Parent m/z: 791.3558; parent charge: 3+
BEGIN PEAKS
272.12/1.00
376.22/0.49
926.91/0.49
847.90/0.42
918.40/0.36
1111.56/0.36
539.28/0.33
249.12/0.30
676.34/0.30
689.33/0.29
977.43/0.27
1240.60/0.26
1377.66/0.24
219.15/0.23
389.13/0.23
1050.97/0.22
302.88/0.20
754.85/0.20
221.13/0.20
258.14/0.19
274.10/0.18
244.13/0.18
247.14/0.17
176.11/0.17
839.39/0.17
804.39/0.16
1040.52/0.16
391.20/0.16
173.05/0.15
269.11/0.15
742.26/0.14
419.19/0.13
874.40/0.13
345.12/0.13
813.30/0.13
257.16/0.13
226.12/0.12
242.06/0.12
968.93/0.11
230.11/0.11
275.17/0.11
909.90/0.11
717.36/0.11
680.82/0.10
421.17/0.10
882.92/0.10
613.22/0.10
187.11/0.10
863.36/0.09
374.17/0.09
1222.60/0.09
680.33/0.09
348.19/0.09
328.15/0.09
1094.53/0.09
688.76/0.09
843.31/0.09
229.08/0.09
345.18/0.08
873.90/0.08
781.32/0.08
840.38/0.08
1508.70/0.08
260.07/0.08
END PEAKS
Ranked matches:
  GDVFTC[Carbamidomethyl]S[Dehydrated]VM[Oxidation]HEALHNHYTQK (85%)
Elemental formula: C102H150N30O32S2; Explained intensity: 63%; Bonds covered: 12 of 19; Observed mass: 2371.046 Da
Ions assigned:
ion	m/z
y2	275.17
y3	376.22
y4	539.28
y5	676.34
y8	1040.52
y9	1111.56
y10	1240.60
y11	1377.66
y11(2+)	689.33
y15(2+)	926.91
y16(2+)	977.43
y17(2+)	1050.97
b2	173.05
b3	272.12
b4	419.19
y2-H2O	257.16
y2-NH3	258.14
y9-NH3	1094.53
y10-H2O	1222.60
y11-H2O(2+)	680.33
y11-NH3(2+)	680.82
y15-NH3(2+)	918.40
y16-NH3(2+)	968.93
a3	244.13
a4	391.20
internal-VF-CO	219.15
internal-FT-CO	221.13
internal-TQ	230.11
internal-VF	247.14
internal-FT	249.12
internal-VFT	348.19

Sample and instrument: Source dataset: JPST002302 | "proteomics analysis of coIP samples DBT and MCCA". Species: Mus musculus. The sample: genotype: wild type; treatment: anti-DBT antibody pull-down. Proteins were proteolysed with trypsin. Measured on Q Exactive (HCD).